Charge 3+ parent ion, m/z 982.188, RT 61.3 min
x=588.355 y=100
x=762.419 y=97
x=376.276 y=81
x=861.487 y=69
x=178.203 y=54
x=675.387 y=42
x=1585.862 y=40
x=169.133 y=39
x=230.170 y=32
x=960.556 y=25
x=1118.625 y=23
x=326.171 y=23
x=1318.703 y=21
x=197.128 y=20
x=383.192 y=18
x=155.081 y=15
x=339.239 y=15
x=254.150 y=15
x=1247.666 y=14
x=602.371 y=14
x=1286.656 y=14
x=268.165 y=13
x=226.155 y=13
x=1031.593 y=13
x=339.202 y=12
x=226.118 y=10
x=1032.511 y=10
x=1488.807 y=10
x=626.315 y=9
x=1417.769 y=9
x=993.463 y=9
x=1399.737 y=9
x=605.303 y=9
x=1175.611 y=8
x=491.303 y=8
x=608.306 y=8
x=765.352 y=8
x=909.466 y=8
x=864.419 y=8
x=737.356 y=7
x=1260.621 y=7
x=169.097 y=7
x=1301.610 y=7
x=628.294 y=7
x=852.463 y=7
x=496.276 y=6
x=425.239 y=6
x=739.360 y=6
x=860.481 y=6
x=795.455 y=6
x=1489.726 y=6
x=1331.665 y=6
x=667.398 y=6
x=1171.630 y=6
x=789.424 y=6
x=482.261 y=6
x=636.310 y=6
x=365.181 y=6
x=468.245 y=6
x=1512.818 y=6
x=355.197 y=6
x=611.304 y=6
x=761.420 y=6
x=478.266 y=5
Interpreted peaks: 376.276 -> y1+ +K[+229.1629], 491.303 -> y2+ +D, 588.355 -> y3+ +P, 675.387 -> y4+ +S, 762.419 -> y5+ +S, 861.487 -> y6+ +V, 960.556 -> y7+ +V, 1031.593 -> y8+ +A, 1118.625 -> y9+ +S, 1247.666 -> y10+ +E, 1318.703 -> y11+ +A, 1417.769 -> y12+ +V, 1488.807 -> y13+ +A, 1585.862 -> y14+ +P, 1175.611 -> y21++, 268.165 -> b3+ +IGP, 496.276 -> b5+ +VE, 909.466 -> b9+, 478.266 -> b5-H2O+, 155.081 -> int(GP), 169.097 -> int(PA), 169.133 -> int(PV-CO), 197.128 -> int(PV), 254.150 -> int(GPV), 326.171 -> int(PVE), 339.202 -> int(PAVA), 383.192 -> int(GPVE), 425.239 -> int(PVEV), 468.245 -> int(PAVAE), 230.170 -> tag ion
Possible identities:
1. IGPVEVENALAEHPAVAESAVVSSPDK[+229.1629] (0.99)
PTMs: a TMT 6/10/11-plex tag on K27 | Elemental formula: C126[13C]4H211N32[15N]O44 | Bond coverage: 18 of 26 | Protein: Acyl-coenzyme A synthetase ACSM1, mitochondrial (Acsm1, Q91VA0) | Location: 475-501 | Organism: Mus musculus | Precursor neutral mass: 2943.542 Da | Order taken from the database: I1-P3, V4-E5, E7-A9, L10-H13

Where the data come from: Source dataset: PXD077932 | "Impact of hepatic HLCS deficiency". This one is from Mus musculus. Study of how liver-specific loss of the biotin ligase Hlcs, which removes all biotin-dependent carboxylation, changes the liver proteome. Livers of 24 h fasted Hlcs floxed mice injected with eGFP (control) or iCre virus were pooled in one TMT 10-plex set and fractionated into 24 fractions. The sample: run type: fraction series; material: liver; genotype: Hlcs floxed; time: 24 h fasted; tmt mix: eGFP-injected control and iCre-injected Hlcs liver knockout; fraction: 19. Cleavage enzyme: trypsin. The measurements used Orbitrap Fusion Lumos as the mass spectrometer and HCD for fragmentation.